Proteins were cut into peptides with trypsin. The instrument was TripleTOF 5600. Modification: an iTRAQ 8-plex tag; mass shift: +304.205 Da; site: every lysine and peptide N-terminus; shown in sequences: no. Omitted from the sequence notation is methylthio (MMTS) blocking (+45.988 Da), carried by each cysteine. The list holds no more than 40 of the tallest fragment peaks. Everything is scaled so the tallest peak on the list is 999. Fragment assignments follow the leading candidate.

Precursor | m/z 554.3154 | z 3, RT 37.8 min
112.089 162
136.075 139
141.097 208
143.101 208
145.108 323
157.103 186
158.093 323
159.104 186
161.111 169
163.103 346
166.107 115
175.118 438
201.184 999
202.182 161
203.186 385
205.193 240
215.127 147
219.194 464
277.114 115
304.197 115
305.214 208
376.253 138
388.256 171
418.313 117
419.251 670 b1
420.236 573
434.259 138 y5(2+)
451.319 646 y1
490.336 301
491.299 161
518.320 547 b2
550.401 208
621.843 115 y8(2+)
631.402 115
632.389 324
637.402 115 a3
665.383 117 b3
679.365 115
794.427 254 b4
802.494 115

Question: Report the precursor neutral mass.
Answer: Neutral mass: 1659.924 Da; formula: (m/z − 1.00728) × 3.

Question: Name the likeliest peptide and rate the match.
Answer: NVFEETSVK
Conf.: secure, 98%

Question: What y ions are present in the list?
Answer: y1, y5 and y8.

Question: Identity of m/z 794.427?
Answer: Ion: b4. m/z: 794.427. Corresponds to the first 4 residues (NVFE), charge 1+.

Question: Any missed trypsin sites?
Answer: None present.